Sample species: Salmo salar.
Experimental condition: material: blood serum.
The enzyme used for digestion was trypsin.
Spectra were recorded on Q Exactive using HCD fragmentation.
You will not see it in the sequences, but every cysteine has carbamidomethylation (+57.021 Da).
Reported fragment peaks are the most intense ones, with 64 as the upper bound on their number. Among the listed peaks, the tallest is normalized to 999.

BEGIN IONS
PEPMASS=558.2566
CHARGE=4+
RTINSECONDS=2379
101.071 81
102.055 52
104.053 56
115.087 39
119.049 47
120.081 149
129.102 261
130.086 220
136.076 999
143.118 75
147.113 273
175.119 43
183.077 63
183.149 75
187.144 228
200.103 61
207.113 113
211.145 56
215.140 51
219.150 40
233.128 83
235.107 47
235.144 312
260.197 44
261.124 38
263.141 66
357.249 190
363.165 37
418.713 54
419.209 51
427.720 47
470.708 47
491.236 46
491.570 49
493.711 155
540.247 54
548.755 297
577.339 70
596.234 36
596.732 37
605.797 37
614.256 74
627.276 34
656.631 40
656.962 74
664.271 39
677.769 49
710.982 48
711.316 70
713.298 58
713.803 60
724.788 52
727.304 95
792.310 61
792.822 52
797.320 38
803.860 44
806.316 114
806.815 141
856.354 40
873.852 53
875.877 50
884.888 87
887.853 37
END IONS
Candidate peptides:
1. VYAQYSSFSVGPEAEGYPLK with a calcium ion in place of two protons (+37.947 Da) (unlocalised) 0.40
Assignments: 101.07 = Imm-Q, 102.06 = Imm-E, 120.08 = Imm-F, 129.10 = y1-H2O, 130.09 = y1-NH3, 136.08 = Imm-Y, 147.11 = y1, 235.14 = a2, 260.20 = y2, 263.14 = b2, 357.25 = y3, 363.17 = internal-YAQ, 577.34 = y5, 875.88 = y16-H2O++, 884.89 = y16++